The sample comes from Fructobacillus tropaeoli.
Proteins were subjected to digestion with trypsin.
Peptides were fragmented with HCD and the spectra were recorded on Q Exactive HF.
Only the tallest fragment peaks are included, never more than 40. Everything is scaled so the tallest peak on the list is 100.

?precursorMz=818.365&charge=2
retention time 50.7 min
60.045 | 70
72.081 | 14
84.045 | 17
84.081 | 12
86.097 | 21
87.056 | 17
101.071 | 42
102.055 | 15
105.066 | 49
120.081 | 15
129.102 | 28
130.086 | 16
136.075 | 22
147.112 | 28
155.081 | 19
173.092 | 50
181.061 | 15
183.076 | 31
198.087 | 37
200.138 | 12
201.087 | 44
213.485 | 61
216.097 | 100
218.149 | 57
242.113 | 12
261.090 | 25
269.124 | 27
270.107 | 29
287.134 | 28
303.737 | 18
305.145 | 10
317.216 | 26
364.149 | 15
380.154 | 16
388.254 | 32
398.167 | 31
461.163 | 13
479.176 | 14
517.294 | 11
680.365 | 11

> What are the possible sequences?
EASQFDYDYEAVAK
Certainty: 0.99

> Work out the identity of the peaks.
60.045 imm. S, 72.081 imm. V, 84.045 imm. E-H2O, 84.081 imm. K-NH3, 101.071 imm. Q, 102.055 a1, 120.081 imm. F, 129.102 y1-H2O, 130.086 y1-NH3, 136.075 imm. Y, 147.112 y1, 173.092 a2, 183.076 b2-H2O, 200.138 y2-H2O, 201.087 b2, 218.149 y2, 269.124 ASQ-H2O internal, 270.107 b3-H2O, 287.134 ASQ internal, 317.216 y3, 364.149 YEA internal, 388.254 y4, 398.167 b4-H2O, 479.176 DYEA internal, 517.294 y5, 680.365 y6

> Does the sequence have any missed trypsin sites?
Missed cleavages: none.

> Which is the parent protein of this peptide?
6-phosphogluconate dehydrogenase (FTRO_0030920, A0A3F3H2I4), residues 196 to 209.

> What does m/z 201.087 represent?
Peak at m/z 201.087, assigned b2: the first 2 residues (EA), charge 1+.